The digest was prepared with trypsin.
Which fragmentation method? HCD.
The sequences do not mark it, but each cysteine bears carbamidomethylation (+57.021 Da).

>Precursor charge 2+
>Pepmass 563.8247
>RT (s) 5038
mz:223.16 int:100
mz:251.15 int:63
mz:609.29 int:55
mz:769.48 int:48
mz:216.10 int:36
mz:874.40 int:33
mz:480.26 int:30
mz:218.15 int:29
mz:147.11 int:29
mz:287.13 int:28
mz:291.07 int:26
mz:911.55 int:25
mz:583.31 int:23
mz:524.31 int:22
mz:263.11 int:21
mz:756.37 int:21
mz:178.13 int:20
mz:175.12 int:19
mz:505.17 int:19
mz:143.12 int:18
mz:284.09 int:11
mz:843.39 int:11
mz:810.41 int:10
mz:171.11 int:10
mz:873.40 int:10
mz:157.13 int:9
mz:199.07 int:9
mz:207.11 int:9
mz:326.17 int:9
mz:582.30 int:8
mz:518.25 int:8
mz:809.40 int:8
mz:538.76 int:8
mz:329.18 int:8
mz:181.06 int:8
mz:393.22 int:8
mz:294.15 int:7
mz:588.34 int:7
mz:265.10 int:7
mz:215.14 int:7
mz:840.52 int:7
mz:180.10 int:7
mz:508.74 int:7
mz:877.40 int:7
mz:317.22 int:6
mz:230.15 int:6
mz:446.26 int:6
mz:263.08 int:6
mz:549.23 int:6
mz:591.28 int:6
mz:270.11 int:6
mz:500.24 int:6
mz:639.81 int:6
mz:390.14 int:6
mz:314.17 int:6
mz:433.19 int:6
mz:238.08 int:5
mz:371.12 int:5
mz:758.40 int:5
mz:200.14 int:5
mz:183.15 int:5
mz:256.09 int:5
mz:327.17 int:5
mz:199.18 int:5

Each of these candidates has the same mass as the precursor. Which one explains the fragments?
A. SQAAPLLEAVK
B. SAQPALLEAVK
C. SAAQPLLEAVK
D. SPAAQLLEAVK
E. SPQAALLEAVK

Choice A (SQAAPLLEAVK). Matches among the b and y ions: 8 for A, 5 for B, 4 for C, 4 for D and 3 for E.

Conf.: fairly confident, 95%
Assigned peaks:
147.11,y(1)
317.22,y(3)
446.26,y(4)
769.48,y(7)
840.52,y(8)
911.55,y(9)
216.10,b(2)
287.13,b(3)
199.07,b(2)-NH3
270.11,b(3)-NH3
524.31,int. PLLEA